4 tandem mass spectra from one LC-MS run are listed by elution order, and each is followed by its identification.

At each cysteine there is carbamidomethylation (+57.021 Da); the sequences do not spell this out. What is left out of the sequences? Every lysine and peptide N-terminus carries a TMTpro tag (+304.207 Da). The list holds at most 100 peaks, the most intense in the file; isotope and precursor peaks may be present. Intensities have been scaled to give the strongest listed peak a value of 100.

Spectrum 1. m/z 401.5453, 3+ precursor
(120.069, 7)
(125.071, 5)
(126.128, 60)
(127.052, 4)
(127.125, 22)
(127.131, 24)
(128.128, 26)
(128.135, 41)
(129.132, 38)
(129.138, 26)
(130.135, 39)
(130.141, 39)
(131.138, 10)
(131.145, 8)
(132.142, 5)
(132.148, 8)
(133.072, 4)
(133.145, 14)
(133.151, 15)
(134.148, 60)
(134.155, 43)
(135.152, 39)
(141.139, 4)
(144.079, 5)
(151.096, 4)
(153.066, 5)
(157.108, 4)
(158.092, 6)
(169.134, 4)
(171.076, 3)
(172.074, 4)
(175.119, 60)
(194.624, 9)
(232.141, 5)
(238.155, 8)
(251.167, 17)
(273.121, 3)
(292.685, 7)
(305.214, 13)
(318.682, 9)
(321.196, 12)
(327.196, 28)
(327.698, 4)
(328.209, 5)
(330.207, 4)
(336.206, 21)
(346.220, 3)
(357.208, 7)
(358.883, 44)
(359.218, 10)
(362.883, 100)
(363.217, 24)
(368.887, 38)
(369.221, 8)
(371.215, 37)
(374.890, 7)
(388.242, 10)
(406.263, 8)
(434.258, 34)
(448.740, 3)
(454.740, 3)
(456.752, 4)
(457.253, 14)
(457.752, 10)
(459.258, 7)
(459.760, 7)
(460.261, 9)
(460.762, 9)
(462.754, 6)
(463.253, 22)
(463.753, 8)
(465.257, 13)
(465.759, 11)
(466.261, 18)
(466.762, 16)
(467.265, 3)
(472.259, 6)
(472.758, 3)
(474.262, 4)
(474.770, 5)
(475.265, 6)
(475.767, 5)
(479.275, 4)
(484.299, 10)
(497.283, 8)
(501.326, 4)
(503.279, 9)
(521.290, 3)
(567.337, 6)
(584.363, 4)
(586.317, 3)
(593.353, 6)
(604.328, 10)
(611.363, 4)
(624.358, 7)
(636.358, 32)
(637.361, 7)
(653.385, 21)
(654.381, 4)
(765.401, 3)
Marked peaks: 175.119 [y1], 388.242 [y3], 194.624 [y3++], 501.326 [y4], 251.167 [y4++], 434.258 [b1], 521.290 [b2], 157.108 [y1-H2O], 158.092 [y1-NH3], 371.215 [y3-NH3], 484.299 [y4-NH3], 584.363 [y5-H3PO4], 292.685 [y5-H3PO4++], 503.279 [b2-H2O], 604.328 [b3-H3PO4], 406.263 [a1], 368.887 [p-H3PO4+++], 305.214 [whole tag], 126.128 [reporter], 127.125 [reporter], 127.131 [reporter], 128.128 [reporter], 128.135 [reporter], 129.132 [reporter], 129.138 [reporter], 130.135 [reporter], 130.141 [reporter], 131.138 [reporter], 131.145 [reporter], 132.142 [reporter], 132.148 [reporter], 133.145 [reporter], 133.151 [reporter], 134.148 [reporter], 134.155 [reporter], 135.152 [reporter], 369.221 [p-H3PO4+++ 13C]
Match: EST(ph)LGRR
Assignment confidence: good
Elemental formula: C40[13C]7H85N14[15N]2O18P
Calculated mass: 1201.6141 Da
Matched intensity: 56%
Taxon: Homo sapiens

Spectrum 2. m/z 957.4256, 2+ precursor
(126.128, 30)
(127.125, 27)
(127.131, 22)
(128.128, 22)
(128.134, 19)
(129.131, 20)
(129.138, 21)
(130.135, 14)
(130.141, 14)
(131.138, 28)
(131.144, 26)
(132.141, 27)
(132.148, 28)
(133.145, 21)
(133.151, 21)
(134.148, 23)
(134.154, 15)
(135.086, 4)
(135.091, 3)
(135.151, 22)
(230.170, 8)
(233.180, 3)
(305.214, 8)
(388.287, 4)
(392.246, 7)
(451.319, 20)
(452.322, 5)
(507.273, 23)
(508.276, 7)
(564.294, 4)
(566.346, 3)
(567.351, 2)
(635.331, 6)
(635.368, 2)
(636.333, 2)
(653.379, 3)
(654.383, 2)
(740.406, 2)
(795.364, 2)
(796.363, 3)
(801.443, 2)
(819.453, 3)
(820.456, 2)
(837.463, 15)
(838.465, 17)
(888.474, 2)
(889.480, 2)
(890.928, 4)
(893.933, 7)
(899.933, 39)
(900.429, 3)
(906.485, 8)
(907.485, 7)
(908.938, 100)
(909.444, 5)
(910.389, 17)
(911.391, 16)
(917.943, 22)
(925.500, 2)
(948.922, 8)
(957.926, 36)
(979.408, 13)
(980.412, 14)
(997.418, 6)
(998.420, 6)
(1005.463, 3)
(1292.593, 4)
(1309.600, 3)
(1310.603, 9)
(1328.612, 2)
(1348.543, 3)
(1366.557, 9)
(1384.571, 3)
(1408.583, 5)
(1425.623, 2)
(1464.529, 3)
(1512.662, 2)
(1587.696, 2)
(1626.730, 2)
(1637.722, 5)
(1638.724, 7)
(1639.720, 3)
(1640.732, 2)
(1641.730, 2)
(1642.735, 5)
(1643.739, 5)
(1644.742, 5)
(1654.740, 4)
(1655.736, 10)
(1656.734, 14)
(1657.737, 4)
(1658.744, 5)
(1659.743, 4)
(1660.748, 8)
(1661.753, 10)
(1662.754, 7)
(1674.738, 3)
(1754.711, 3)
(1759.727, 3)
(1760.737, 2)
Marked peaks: 451.319 [y1], 566.346 [y2], 653.379 [y3], 740.406 [y4], 837.463 [y5], 392.246 [b1], 507.273 [b2], 564.294 [b3], 635.331 [b4], 795.364 [b5], 910.389 [b6], 635.368 [y3-H2O], 819.453 [y5-H2O], 906.485 [y6-H3PO4], 1309.600 [y10-H3PO4], 979.408 [b7-H3PO4], 305.214 [whole tag], 126.128 [reporter], 127.125 [reporter], 127.131 [reporter], 128.128 [reporter], 128.134 [reporter], 129.131 [reporter], 129.138 [reporter], 130.135 [reporter], 130.141 [reporter], 131.138 [reporter], 131.144 [reporter], 132.141 [reporter], 132.148 [reporter], 133.145 [reporter], 133.151 [reporter], 134.148 [reporter], 134.154 [reporter], 135.151 [reporter], 452.322 [y1 13C], 508.276 [b2 13C], 567.351 [y2 13C], 636.333 [b4 13C], 654.383 [y3 13C], 820.456 [y5-H2O 13C], 907.485 [y6-H3PO4 13C], 911.391 [b6 13C], 980.412 [b7-H3PO4 13C]
Match: SDGACDS(ph)PSSDK
Assignment confidence: firm
Elemental formula: C61[13C]14H123N16[15N]4O33PS
Calculated mass: 1912.8371 Da
Matched intensity: 57%
Taxon: Homo sapiens

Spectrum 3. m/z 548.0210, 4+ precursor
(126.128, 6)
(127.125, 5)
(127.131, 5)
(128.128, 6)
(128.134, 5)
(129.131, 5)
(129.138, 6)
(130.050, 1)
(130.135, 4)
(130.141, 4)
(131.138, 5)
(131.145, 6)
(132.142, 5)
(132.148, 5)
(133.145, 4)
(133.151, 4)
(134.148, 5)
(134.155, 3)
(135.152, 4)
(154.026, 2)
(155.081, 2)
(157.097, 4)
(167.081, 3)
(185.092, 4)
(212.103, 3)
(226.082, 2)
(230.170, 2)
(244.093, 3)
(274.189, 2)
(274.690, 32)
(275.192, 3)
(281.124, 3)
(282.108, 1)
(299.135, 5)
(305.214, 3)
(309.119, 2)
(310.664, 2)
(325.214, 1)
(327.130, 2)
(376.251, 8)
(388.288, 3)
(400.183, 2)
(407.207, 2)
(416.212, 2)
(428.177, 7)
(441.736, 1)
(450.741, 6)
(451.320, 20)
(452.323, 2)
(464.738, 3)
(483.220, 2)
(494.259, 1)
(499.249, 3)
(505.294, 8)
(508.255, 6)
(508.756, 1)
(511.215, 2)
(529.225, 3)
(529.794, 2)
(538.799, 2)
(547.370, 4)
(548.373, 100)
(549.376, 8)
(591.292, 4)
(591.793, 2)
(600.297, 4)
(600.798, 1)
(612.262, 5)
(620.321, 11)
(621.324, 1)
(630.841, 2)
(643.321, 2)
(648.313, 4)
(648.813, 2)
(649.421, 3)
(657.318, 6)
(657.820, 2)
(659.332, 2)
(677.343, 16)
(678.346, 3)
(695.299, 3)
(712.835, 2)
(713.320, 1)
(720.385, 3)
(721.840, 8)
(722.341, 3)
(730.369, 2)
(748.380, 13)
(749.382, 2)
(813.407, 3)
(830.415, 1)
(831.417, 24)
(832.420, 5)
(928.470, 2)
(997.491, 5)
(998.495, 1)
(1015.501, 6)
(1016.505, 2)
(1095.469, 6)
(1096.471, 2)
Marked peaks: 451.320 [y1], 274.690 [y2++], 649.421 [y3], 325.214 [y3++], 538.799 [y7++], 630.841 [y9++], 376.251 [b1], 505.294 [b2], 620.321 [b3], 677.343 [b4], 748.380 [b5], 529.794 [y7-H2O++], 712.835 [y10-NH3++], 659.332 [b4-H2O], 730.369 [b5-H2O], 831.417 [b6-H3PO4], 928.470 [b7-H3PO4], 1015.501 [b8-H3PO4], 1095.469 [b8-H2O], 720.385 [a5], 157.097 [PS-CO internal], 167.081 [PS-H2O internal], 185.092 [PS internal], 226.082 [NE-H2O internal], 244.093 [NE internal], 281.124 [PSN-H2O internal], 299.135 [PSN internal], 428.177 [PSNE internal], 483.220 [PSPSN internal], 529.225 [PSNET internal], 612.262 [PSPSNE internal], 305.214 [whole tag], 126.128 [reporter], 127.125 [reporter], 127.131 [reporter], 128.128 [reporter], 128.134 [reporter], 129.131 [reporter], 129.138 [reporter], 130.135 [reporter], 130.141 [reporter], 131.138 [reporter], 131.145 [reporter], 132.142 [reporter], 132.148 [reporter], 133.145 [reporter], 133.151 [reporter], 134.148 [reporter], 134.155 [reporter], 135.152 [reporter], 275.192 [y2++ 13C], 452.323 [y1 13C], 621.324 [b3 13C], 678.346 [b4 13C], 749.382 [b5 13C], 832.420 [b6-H3PO4 13C], 1016.505 [b8-H3PO4 13C], 1096.471 [b8-H2O 13C]
Match: AEDGAT(ph)PSPSNETPK
Assignment confidence: firm
Elemental formula: C77[13C]14H148N19[15N]4O36P
Calculated mass: 2188.0546 Da
Matched intensity: 59%
Taxon: Homo sapiens

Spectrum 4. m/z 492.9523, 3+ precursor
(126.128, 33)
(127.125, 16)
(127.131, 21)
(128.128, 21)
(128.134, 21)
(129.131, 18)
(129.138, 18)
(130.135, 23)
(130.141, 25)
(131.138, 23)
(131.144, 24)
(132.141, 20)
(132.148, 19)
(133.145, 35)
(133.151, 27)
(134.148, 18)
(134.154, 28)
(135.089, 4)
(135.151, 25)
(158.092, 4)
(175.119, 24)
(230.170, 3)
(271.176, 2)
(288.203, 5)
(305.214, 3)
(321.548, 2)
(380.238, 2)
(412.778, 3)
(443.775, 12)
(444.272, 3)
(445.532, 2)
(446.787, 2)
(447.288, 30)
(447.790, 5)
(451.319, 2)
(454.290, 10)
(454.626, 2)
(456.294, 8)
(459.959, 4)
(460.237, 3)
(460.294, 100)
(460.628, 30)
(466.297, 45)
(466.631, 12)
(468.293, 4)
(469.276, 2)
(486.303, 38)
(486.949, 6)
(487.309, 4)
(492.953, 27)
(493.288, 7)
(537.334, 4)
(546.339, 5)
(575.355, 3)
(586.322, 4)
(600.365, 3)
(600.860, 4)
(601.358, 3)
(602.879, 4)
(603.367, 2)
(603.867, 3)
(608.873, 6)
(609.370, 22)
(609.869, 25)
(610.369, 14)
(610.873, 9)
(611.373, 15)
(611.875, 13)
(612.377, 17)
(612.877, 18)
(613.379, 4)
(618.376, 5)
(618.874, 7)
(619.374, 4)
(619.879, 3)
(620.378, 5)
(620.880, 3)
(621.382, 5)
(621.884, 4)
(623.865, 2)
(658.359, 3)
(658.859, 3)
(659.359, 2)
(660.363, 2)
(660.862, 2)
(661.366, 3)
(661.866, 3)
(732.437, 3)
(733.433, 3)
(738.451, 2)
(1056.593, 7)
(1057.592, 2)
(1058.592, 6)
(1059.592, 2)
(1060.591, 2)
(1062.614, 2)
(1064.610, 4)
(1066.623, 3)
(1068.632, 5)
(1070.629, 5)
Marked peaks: 175.119 [y1], 288.203 [y2], 486.303 [y4], 412.778 [b2++], 158.092 [y1-NH3], 271.176 [y2-NH3], 468.293 [y4-H2O], 469.276 [y4-NH3], 447.288 [b3-H3PO4++], 546.339 [b5-H3PO4++], 586.322 [b5-H2O++], 602.879 [b6-H3PO4++], 460.294 [p-H3PO4+++], 486.949 [p-H2O+++], 492.953 [p+++], 305.214 [whole tag], 126.128 [reporter], 127.125 [reporter], 127.131 [reporter], 128.128 [reporter], 128.134 [reporter], 129.131 [reporter], 129.138 [reporter], 130.135 [reporter], 130.141 [reporter], 131.138 [reporter], 131.144 [reporter], 132.141 [reporter], 132.148 [reporter], 133.145 [reporter], 133.151 [reporter], 134.148 [reporter], 134.154 [reporter], 135.151 [reporter], 447.790 [b3-H3PO4++ 13C], 460.628 [p-H3PO4+++ 13C], 487.309 [y4 13C], 493.288 [p+++ 13C]
Match: SKS(ph)PTLR
Assignment confidence: good
Elemental formula: C49[13C]14H112N13[15N]4O20P
Calculated mass: 1475.8358 Da
Matched intensity: 65%
Taxon: Homo sapiens

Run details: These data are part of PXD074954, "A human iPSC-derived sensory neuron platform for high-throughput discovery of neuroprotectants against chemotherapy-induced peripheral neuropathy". Sampled organism(s): Homo sapiens. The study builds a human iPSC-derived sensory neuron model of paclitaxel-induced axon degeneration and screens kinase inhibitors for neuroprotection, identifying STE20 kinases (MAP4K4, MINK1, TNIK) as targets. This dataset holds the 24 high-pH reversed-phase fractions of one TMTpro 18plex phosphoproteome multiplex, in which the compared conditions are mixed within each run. Recorded for this sample: run type: fraction series; extract: Fe-NTA phosphopeptide enrichment; fraction: 19. Protease for the digest: trypsin. Instrument: Orbitrap Ascend (fragmentation by HCD).